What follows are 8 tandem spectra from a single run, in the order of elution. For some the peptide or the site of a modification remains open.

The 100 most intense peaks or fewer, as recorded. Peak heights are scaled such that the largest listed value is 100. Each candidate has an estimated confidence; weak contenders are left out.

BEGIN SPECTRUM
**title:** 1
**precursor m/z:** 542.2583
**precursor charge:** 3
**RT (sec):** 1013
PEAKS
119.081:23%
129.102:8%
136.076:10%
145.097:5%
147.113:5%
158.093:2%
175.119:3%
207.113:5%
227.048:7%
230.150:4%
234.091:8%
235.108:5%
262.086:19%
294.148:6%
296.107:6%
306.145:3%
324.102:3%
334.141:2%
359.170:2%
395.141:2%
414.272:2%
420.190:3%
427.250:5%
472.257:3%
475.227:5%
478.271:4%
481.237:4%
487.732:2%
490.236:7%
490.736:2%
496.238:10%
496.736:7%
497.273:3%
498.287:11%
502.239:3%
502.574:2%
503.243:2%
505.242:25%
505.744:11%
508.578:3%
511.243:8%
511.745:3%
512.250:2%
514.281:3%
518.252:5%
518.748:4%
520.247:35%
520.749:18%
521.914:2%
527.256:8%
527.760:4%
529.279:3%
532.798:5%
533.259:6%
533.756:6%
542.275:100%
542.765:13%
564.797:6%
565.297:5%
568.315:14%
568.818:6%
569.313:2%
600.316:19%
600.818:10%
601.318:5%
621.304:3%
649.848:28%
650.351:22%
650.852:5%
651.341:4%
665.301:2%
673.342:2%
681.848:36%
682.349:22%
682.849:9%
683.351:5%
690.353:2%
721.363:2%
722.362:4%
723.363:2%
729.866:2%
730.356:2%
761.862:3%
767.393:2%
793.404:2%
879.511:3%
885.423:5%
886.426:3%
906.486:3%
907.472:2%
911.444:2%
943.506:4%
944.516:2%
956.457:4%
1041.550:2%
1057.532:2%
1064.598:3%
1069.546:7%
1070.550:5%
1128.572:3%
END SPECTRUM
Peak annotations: 147.113 y1, 294.148 y2, 478.271 y4, 690.353 y6, 943.506 y8, 472.257 y8++, 529.279 y9++, 564.797 y10++, 600.316 y11++, 681.848 y12++, 761.862 y13++, 262.086 b2, 129.102 y1-H2O, 230.150 y2-CH4SO, 414.272 y4-CH4SO, 879.511 y8-CH4SO, 532.798 y10-CH4SO++, 568.315 y11-CH4SO++, 649.848 y12-CH4SO++, 673.342 y12-NH3++, 729.866 y13-CH4SO++, 234.091 a2, 306.145 int YAA, 395.141 int C(cam)YA, 420.190 int YAAN, 136.076 imm Y, 565.297 y10++ iso1, 568.818 y11-CH4SO++ iso1, 600.818 y11++ iso1, 601.318 y11++ iso2, 650.351 y12-CH4SO++ iso1, 650.852 y12-CH4SO++ iso2, 682.349 y12++ iso1, 682.849 y12++ iso2, 683.351 y12++ iso3, 944.516 y8 iso1
Candidate: TC(cam)YAANPRPDALM(ox)K isolated at M+1, probability 99%

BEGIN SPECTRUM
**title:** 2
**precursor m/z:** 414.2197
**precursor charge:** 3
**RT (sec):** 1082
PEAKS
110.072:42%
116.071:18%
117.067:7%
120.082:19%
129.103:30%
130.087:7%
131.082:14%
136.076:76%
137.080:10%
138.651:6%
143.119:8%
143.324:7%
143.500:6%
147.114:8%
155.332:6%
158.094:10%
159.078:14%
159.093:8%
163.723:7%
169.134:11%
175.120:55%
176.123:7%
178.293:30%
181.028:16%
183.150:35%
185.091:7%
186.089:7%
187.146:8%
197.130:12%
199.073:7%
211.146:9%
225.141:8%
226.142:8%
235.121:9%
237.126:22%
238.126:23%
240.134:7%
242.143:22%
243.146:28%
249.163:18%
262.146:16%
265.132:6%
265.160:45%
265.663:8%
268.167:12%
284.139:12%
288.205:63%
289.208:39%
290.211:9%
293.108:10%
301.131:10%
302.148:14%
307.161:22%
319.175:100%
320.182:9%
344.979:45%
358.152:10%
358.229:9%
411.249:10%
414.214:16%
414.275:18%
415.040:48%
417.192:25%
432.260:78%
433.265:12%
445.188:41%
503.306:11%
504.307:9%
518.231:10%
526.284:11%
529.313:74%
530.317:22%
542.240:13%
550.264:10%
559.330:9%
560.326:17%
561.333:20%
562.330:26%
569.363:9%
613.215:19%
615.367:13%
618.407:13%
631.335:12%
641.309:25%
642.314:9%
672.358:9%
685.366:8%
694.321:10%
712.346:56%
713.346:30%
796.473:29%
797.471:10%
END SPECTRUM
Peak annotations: 175.120 y1, 319.175 y3, 432.260 y4, 529.313 y5, 265.160 y5++, 796.473 y8, 445.188 b4, 542.240 b5, 641.309 b6, 712.346 b7, 158.094 y1-NH3, 302.148 y3-NH3, 117.067 a2, 417.192 a4, 169.134 int PV-CO, 183.150 int PL-CO, 197.130 int PV, 211.146 int PL, 235.121 int HP, 268.167 int PVA, 301.131 int YH, 358.152 int GYH, 110.072 imm H, 136.076 imm Y, 137.080 imm Y iso1, 176.123 y1 iso1, 265.663 y5++ iso1, 320.182 y3 iso1, 433.265 y4 iso1, 530.317 y5 iso1, 642.314 b6 iso1, 713.346 b7 iso1, 797.471 y8 iso1
Candidate: SGYHPVAPLGSR, probability 99%

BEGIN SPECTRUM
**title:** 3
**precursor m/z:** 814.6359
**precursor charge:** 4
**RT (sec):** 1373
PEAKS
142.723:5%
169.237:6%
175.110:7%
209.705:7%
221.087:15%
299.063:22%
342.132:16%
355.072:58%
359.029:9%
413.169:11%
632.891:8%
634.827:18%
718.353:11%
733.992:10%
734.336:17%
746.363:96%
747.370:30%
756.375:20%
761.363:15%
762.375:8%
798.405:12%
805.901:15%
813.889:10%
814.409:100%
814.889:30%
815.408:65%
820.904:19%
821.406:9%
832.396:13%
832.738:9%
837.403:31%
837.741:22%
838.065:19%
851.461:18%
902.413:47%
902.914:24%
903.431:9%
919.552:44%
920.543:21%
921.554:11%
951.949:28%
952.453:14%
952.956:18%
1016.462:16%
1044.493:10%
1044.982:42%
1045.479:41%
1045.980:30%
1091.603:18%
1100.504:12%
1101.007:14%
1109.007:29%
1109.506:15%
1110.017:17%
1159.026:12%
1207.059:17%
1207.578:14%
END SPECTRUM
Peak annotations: 634.827 y12++, 756.375 y15++, 820.904 y16++, 902.413 y17++, 951.949 y18++, 1016.462 y19++, 1044.982 y20++, 1109.007 y21++, 1207.059 y23++, 837.403 y24+++, 746.363 b6, 1100.504 y21-NH3++, 1207.578 b11-NH3, 718.353 b13-NH3++, 747.370 b6 iso1, 821.406 y16++ iso1, 837.741 y24+++ iso1, 902.914 y17++ iso1, 952.453 y18++ iso1, 952.956 y18++ iso2, 1045.479 y20++ iso1, 1045.980 y20++ iso2, 1101.007 y21-NH3++ iso1, 1109.506 y21++ iso1, 1110.017 y21++ iso2
Candidate: RPQYSNPPVQGEVM(diox)EGADNQGAGEQGRPVR, probability 40%

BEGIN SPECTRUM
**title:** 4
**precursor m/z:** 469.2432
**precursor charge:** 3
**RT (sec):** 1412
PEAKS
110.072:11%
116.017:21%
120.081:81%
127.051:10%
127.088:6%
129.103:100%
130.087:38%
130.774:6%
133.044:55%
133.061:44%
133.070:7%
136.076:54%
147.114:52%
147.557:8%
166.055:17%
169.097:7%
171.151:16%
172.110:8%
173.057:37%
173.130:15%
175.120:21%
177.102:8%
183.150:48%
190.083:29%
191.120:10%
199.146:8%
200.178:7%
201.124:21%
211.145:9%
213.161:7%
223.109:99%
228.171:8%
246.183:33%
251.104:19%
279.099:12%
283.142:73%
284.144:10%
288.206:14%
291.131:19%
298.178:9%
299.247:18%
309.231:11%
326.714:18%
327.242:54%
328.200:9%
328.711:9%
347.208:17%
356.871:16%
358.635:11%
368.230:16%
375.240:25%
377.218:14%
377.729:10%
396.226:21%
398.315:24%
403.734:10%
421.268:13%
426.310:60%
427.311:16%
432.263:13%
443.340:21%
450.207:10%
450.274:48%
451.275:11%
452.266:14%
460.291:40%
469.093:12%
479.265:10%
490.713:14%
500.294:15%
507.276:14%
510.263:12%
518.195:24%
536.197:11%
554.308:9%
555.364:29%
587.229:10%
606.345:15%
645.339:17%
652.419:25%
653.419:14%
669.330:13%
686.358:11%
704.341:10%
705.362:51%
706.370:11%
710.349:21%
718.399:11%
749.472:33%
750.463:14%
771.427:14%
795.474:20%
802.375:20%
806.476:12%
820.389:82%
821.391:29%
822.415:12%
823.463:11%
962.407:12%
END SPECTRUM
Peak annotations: 147.114 y1, 246.183 y2, 450.274 y4, 705.362 y7, 820.389 y8, 490.713 y9++, 228.171 b2, 327.242 b3, 426.310 b4, 129.103 y1-H2O, 130.087 y1-NH3, 375.240 y3-H2O, 432.263 y4-H2O, 802.375 y8-H2O, 962.407 y9-H2O, 211.145 b2-NH3, 309.231 b3-H2O, 200.178 a2, 299.247 a3, 398.315 a4, 120.081 imm F, 133.044 imm C(cam), 427.311 b4 iso1, 451.275 y4 iso1, 706.370 y7 iso1, 821.391 y8 iso1
Candidate: KVVVC(cam)DN(-nh3)GTGFVK, probability 70%

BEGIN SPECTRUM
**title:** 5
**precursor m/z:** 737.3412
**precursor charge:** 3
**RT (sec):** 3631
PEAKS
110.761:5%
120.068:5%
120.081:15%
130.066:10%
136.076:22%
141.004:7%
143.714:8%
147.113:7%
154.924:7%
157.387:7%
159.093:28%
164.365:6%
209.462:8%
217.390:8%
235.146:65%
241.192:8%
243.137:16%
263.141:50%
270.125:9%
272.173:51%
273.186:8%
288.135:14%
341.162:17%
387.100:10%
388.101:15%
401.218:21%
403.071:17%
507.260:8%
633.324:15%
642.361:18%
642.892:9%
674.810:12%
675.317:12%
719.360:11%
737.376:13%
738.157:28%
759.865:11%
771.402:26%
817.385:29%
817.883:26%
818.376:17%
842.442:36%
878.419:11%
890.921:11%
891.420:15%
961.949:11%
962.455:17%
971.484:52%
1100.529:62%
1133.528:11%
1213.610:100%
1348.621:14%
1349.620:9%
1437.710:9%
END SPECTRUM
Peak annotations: 147.113 y1, 633.324 y6, 1133.528 y10, 1348.621 y12, 674.810 y12++, 759.865 y14++, 817.385 y15++, 890.921 y16++, 961.949 y18++, 675.317 y19+++, 288.135 b2, 130.066 y2-NH3++, 270.125 b2-H2O, 341.162 b3-H2O, 120.081 imm F, 159.093 imm W, 817.883 y15++ iso1, 891.420 y16++ iso1, 962.455 y18++ iso1, 1349.620 y12 iso1
Candidate: WTAAFN(deam)GITNSEFHTGQAEK, probability 90%

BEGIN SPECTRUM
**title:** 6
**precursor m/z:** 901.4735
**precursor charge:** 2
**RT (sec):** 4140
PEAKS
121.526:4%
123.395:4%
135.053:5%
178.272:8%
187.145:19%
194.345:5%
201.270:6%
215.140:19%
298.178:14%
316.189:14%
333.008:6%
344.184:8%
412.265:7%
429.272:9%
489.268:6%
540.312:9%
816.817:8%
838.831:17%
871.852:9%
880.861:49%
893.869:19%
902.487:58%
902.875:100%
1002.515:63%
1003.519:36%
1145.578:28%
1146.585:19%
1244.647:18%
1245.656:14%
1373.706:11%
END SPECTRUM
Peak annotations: 489.268 y4, 1002.515 y9, 1145.578 y10, 1244.647 y11, 215.140 b2, 316.189 b3, 429.272 b4, 298.178 b3-H2O, 540.312 b5-H2O, 187.145 a2, 344.184 int TLE, 1003.519 y9 iso1, 1146.585 y10 iso1, 1245.656 y11 iso1
Candidate: TITLEVE(me)PSDTIENVK, probability 40%

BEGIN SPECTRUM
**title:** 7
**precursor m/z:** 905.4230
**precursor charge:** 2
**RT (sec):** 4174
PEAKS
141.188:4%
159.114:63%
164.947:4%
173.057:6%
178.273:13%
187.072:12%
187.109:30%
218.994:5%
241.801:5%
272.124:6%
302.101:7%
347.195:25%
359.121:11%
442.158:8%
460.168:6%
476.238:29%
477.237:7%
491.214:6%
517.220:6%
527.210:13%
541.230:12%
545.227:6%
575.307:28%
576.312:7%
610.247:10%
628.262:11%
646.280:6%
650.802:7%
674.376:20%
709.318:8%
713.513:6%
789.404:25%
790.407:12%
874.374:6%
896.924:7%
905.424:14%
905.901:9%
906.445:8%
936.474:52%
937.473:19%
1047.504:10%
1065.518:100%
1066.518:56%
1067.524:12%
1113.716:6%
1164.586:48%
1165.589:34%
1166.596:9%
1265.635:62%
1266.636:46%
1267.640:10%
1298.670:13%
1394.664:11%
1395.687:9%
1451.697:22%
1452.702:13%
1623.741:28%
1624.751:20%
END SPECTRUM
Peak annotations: 347.195 y3, 476.238 y4, 575.307 y5, 674.376 y6, 789.404 y7, 936.474 y8, 1065.518 y9, 1164.586 y10, 1265.635 y11, 1451.697 y13, 1623.741 y15, 187.109 b2, 545.227 b6, 1047.504 y9-H2O, 527.210 b6-H2O, 628.262 b7-H2O, 159.114 a2, 905.424 precursor++, 173.057 int GD, 187.072 int GE, 272.124 int VGD, 302.101 int DGE, 359.121 int GDGE, 477.237 int TVEF, 491.214 int VEFD, 576.312 y5 iso1, 790.407 y7 iso1, 937.473 y8 iso1, 1066.518 y9 iso1, 1067.524 y9 iso2, 1165.589 y10 iso1, 1166.596 y10 iso2, 1266.636 y11 iso1, 1267.640 y11 iso2, 1452.702 y13 iso1, 1624.751 y15 iso1
Candidate: SVGDGETVEFDVVEGE(me)K, probability 85%

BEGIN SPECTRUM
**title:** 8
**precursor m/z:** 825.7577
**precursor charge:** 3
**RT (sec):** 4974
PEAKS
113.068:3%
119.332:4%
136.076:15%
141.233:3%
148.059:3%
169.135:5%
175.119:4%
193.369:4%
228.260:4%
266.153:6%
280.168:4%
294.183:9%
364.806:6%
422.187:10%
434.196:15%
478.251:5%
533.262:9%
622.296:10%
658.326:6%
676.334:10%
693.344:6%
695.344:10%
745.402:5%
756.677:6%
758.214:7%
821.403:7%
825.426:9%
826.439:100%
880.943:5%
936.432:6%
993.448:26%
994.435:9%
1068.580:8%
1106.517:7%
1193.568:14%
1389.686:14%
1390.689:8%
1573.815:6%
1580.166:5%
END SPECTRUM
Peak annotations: 175.119 y1, 422.187 y3, 622.296 y5, 693.344 y6, 821.403 y7, 936.432 y8, 993.448 y9, 1106.517 y10, 1193.568 y11, 1389.686 y13, 695.344 y13++, 676.334 b6, 658.326 b6-H2O, 1068.580 b10-H2O, 1390.689 y13 iso1
Candidate: VVM(ox)TQTPLSLPVSLGDQASISC(cam)R, probability 99%

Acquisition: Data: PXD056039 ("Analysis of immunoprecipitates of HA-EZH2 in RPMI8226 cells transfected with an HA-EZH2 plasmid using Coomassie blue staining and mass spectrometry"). Material from Homo sapiens was analysed. Recorded for this sample: strain: RPMI8226; material: myeloma cell line immunoprecipitate; genotype: transfected with HA-EZH2 plasmid; treatment: anti-HA immunoprecipitation (bait HA-EZH2); extract: anti-HA immunoprecipitate, SDS-PAGE gel band, trypsin digest. Peptides were generated by digestion with trypsin. Fragmentation by HCD; spectra measured on LTQ Orbitrap.